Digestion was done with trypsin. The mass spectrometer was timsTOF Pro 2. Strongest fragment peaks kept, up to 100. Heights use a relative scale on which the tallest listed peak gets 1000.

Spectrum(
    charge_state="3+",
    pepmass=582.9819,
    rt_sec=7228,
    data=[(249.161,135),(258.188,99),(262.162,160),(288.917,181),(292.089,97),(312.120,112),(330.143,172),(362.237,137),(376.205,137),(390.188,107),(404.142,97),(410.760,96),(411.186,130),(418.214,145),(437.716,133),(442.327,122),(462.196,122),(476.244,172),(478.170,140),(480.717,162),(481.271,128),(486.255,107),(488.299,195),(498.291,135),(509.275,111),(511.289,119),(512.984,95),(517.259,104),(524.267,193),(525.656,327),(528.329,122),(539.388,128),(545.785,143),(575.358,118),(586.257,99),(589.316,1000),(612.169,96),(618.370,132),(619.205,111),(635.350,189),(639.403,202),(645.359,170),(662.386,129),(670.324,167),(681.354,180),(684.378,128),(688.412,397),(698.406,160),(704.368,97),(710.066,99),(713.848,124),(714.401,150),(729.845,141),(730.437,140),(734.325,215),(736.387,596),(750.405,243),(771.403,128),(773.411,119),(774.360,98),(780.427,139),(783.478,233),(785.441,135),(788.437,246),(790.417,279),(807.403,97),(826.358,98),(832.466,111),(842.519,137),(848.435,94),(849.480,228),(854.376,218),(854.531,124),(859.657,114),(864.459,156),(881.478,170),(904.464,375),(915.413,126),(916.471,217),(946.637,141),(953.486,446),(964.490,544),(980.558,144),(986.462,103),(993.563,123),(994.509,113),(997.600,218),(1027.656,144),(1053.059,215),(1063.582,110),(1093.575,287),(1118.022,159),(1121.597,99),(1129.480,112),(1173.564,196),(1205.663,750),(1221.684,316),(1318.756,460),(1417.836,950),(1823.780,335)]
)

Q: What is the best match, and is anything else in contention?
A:
  EAEVLLKDLFLDVDK 0.90

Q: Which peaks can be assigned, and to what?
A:
y4	476.244
y5	589.316
y6	736.387
y7	849.480
y8	964.490
y10	1205.663
y11	1318.756
y12	1417.836
b3-H2O	312.120
b4-H2O	411.186
b5-H2O	524.267
b8-NH3	881.478
b9-H2O	993.563

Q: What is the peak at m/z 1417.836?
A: The peak at m/z 1417.836 is the ion y12, which here means the last 12 residues (VLLKDLFLDVDK), charge 1+.